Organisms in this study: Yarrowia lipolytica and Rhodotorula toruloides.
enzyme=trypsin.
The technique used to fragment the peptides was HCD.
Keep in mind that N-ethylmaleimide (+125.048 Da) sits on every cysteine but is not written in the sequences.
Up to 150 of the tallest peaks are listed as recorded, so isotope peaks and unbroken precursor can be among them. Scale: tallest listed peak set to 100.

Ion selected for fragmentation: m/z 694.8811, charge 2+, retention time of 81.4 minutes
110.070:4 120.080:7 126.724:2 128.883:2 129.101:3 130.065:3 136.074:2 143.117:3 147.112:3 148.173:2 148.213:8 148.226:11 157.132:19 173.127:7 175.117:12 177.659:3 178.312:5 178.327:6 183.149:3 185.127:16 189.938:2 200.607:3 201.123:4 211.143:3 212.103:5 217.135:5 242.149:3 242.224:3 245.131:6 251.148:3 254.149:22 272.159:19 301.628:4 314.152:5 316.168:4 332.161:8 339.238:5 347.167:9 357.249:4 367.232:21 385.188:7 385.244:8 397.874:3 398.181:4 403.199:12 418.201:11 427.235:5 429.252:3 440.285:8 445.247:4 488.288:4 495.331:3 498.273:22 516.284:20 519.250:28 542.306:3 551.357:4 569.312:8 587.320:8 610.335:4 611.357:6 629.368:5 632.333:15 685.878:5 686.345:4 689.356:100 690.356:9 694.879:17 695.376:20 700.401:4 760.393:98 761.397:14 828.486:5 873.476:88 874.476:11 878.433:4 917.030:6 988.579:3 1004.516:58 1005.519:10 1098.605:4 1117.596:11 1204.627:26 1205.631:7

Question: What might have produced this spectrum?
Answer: ALSLMLAGLTAGDR
Match probability: 99%

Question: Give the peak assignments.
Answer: 175.117 = y1; 347.167 = y3; 418.201 = y4; 519.250 = y5; 632.333 = y6; 689.356 = y7; 760.393 = y8; 873.476 = y9; 1004.516 = y10; 1117.596 = y11; 1204.627 = y12; 185.127 = b2; 272.159 = b3; 385.244 = b4; 516.284 = b5; 629.368 = b6; 700.401 = b7; 254.149 = b3-H2O; 367.232 = b4-H2O; 498.273 = b5-H2O; 611.357 = b6-H2O; 157.132 = a2; 357.249 = a4; 488.288 = a5; 685.878 = p-H2O^2; 694.879 = p^2; 173.127 = int(LS-CO); 201.123 = int(LS); 217.135 = int(LM-CO); 242.149 = int(LAG); 245.131 = int(LM); 314.152 = int(SLM-H2O); 316.168 = int(MLA); 332.161 = int(SLM); 429.252 = int(LMLA); 445.247 = int(LSLM); 690.356 = y7+i; 695.376 = p^2+i; 761.397 = y8+i; 874.476 = y9+i; 1005.519 = y10+i; 1205.631 = y12+i

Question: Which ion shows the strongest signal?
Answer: The ion y7 accounts for m/z 689.356: the last 7 residues (GLTAGDR), charge 1+.

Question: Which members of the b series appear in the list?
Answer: b2, b3, b4, b5, b6 and b7.

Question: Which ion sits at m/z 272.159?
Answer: The peak at m/z 272.159 belongs to b3, i.e. the first 3 residues (ALS), charge 1+.

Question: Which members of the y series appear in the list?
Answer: y1, y3, y4, y5, y6, y7, y8, y9, y10, y11 and y12.